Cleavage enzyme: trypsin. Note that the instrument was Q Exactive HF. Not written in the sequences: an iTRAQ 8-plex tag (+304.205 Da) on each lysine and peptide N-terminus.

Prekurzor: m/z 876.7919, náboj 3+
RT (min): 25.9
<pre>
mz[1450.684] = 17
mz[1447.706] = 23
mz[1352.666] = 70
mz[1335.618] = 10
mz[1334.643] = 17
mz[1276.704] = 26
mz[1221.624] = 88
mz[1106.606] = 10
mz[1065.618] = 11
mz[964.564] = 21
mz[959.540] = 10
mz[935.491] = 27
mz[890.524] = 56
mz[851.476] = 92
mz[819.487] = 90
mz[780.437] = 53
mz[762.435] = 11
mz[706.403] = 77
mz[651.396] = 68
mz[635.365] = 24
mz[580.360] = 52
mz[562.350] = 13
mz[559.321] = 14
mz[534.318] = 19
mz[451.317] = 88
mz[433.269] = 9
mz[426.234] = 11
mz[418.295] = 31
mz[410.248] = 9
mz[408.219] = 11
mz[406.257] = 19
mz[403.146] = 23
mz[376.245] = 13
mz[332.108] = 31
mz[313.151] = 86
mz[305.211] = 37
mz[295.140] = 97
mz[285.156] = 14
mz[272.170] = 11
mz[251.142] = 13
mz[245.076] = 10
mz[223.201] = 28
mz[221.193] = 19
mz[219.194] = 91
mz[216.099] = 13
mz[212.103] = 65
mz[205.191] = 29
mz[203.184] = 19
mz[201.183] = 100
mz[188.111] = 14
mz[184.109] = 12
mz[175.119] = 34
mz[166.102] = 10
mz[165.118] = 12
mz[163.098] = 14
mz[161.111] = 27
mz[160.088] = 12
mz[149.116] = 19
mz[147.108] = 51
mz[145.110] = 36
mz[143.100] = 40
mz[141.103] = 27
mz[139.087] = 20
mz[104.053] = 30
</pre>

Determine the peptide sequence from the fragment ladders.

The 3+ precursor ion, m/z 876.7919, has neutral mass 2627.354 Da.

Series: y; read from: C-terminus; start: water plus a proton (19.018):
y1 451.317: +432.299 = K(+304.21)
y2 580.360: +129.043 = E
y3 651.396: +71.036 = A
y4 780.437: +129.041 = E
y5 851.476: +71.039 = A
y6 964.564: +113.088 = L/I
y? 1276.704: +312.140 = an unread stretch
From the final y ion to the full peptide (MH+): 1351.66 = an unread stretch

b series, read from the N-terminus, starting from a proton (1.007):
b1 406.257: +405.250 = T with the terminal +304.21
b2 534.318: +128.061 = Q
b3 635.365: +101.047 = T
b4 706.403: +71.038 = A
b5 819.487: +113.084 = L/I
b6 890.524: +71.037 = A
b8 1106.606: +216.082 = a gap that fits C + L/I, or D + T, or E + S (order open)
b9 1221.624: +115.018 = D
b10 1352.666: +131.042 = M

These steps get as far as TQTALA[216.082]DM[312.140]LAEAEK, leaving the gaps open. L is written for L/I.

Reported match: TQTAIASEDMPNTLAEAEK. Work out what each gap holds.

- SE: calculated 216.075, observed 216.082
- PNT: calculated 312.143, observed 312.140
The peptide's calculated mass is 2627.357 Da.

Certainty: 99%
Assignments: y_1 at 451.317; y_2 at 580.360; y_3 at 651.396; y_4 at 780.437; y_5 at 851.476; y_6 at 964.564; y_9 at 1276.704; b_1 at 406.257; b_2 at 534.318; b_3 at 635.365; b_4 at 706.403; b_5 at 819.487; b_6 at 890.524; b_8 at 1106.606; b_9 at 1221.624; b_10 at 1352.666; y_2-H2O at 562.350; y_4-H2O at 762.435; b_7-H2O at 959.540; b_10-H2O at 1334.643; int. PN-CO at 184.109; int. PN at 212.103; int. NT at 216.099; int. ED at 245.076; int. PNT-H2O at 295.140; int. PNT at 313.151; int. SED at 332.108; int. ASED at 403.146; int. PNTL at 426.234; imm. M at 104.053; intact tag at 305.211